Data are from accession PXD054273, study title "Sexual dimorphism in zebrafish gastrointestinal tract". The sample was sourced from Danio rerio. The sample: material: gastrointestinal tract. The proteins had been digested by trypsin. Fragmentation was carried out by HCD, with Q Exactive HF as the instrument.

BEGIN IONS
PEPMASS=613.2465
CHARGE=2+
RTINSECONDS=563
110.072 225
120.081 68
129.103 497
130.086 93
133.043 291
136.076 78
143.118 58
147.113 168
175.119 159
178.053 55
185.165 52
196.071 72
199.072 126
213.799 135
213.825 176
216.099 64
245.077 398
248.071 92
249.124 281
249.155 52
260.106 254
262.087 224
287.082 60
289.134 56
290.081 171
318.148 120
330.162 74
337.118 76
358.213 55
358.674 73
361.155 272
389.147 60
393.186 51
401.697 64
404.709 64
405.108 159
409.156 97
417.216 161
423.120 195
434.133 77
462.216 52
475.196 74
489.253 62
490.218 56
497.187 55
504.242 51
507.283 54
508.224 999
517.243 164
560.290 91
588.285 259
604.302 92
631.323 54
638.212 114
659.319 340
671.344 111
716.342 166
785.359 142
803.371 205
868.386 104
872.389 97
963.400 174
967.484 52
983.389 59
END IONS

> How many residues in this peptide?
It has 11 residues.

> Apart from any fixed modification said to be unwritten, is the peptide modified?
Affirmative: carbamidomethylation on C2 and carbamidomethylation on C9.

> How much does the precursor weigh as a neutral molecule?
First m/z − 1.00728, then × 2: 1224.478 Da.

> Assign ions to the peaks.
* 423.120 = y3
* 638.212 = y6
* 289.134 = b2
* 517.243 = b4
* 588.285 = b5
* 659.319 = b6
* 330.162 = b6++
* 716.342 = b7
* 358.674 = b7++
* 803.371 = b8
* 963.400 = b9
* 245.077 = y2-H2O
* 405.108 = y3-H2O
* 785.359 = b8-H2O
* 393.186 = b8-H2O++
* 489.253 = a4
* 560.290 = a5
* 631.323 = a6
* 216.099 = int. AGS
* 389.147 = int. C[Carbamidomethyl]DI
* 434.133 = int. GSC[Carbamidomethyl]E
* 133.043 = immonium C(cam)

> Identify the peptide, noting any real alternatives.
1. KC[Carbamidomethyl]DIAAGSC[Carbamidomethyl]ED, confident, 99%

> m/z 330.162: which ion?
The peak at m/z 330.162 is the ion b6++, which here means the first 6 residues (KCDIAA), charge 2+.

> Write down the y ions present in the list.
y3 and y6.